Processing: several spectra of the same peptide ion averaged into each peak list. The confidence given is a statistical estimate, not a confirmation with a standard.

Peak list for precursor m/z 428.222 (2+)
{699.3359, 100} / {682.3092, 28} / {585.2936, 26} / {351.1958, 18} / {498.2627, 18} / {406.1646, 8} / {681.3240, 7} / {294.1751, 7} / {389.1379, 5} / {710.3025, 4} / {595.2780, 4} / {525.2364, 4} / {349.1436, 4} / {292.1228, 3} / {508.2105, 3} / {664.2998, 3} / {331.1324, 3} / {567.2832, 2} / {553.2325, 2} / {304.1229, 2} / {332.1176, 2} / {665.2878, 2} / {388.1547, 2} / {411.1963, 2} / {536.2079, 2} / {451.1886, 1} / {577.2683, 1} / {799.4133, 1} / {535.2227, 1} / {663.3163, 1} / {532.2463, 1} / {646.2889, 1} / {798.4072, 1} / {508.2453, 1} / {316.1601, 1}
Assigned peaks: internal-SFG (292.1228); y2 (294.1751); internal-NSF-H2O (331.1324); internal-NSF (349.1436); y3 (351.1958); internal-NSFG (406.1646); y4 (498.2627); y5-H2O (567.2832); y5 (585.2936); y6-H2O (681.3240); y6-NH3 (682.3092); y6 (699.3359); y7 (798.4072)
Top candidate: GVNSFGFK
Match probability: 99%
Could also be: none found
Mods: none
Molecular formula: C40H58N10O11
Monoisotopic mass: 854.4287 Da
Matched intensity: 82%
Backbone bonds with an ion: 6 of 7
Order not shown by the fragments: F7-K8

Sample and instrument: The material is from Zea mays. Fragmentation was done with CID.